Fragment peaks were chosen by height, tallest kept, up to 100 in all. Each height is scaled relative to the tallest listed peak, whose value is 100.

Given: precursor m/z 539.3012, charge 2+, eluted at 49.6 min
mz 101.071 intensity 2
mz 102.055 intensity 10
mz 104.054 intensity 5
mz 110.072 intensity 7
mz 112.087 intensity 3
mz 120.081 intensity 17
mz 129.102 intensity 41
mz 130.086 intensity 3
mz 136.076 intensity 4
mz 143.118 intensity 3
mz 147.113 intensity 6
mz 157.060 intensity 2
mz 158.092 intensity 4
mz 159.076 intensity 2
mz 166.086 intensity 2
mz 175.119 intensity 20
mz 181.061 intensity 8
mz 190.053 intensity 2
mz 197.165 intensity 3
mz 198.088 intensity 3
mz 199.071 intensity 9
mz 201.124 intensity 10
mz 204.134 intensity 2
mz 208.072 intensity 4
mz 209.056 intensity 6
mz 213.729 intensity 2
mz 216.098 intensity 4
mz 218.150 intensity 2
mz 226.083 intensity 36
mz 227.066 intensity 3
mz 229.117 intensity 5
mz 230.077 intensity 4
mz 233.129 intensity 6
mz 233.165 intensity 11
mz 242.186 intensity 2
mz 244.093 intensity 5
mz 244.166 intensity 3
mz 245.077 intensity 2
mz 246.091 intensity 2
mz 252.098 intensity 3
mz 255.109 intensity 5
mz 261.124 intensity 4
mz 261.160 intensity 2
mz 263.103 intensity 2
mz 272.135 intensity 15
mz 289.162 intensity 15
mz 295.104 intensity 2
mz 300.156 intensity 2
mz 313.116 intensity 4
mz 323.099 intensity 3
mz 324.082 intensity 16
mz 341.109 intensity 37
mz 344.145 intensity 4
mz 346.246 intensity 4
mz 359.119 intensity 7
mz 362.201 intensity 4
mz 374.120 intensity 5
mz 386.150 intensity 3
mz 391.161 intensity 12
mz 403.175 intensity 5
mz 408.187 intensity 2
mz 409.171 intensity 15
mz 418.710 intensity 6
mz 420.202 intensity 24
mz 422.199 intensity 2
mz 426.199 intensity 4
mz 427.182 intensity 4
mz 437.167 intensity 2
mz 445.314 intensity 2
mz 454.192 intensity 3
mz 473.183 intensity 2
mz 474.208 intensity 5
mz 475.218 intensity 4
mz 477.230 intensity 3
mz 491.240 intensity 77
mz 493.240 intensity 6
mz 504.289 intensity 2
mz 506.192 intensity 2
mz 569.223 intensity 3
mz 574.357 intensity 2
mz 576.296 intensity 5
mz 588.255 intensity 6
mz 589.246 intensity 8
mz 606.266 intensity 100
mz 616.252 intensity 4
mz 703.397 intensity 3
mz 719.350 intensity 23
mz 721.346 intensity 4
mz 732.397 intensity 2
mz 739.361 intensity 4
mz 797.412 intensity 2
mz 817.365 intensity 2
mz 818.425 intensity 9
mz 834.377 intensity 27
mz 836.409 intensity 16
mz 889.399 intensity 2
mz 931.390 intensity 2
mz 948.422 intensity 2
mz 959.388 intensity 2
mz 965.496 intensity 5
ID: KIPYVDSAGK
Est. probability: 90%
Modifications: none; Share of listed intensity explained: 12%; Bond coverage: 7 of 9; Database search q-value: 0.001; From protein: UDP-N-acetylglucosamine diphosphorylase (DPMN_012763, A0A9D4N328); Precursor neutral mass: 1076.588 Da; Stretches of unproven order: K1-I2, S7-A8
Assigned peaks:
* 129.102 = y1-H2O
* 130.086 = y1-NH3
* 136.076 = immonium Y
* 147.113 = y1
* 204.134 = y2
* 242.186 = b2
* 362.201 = y4
* 418.710 = y8(2+)
* 477.230 = y5
* 576.296 = y6
* 721.346 = y7-H2O
* 739.361 = y7
* 836.409 = y8
Another precursor seems to contribute: ENDLDAMNR, charge 2, m/z 539.24; its peaks: y1 175.119, b2 244.093, y2 289.162, b3 359.119, y3 420.202, y4 491.240, y5 606.266, y6 719.350, y7 834.377, y8 948.422

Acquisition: The sample is from Dreissena rostriformis bugensis. Recorded for this sample: material: digestive gland. Digested with trypsin. Which instrument? Q Exactive HF-X.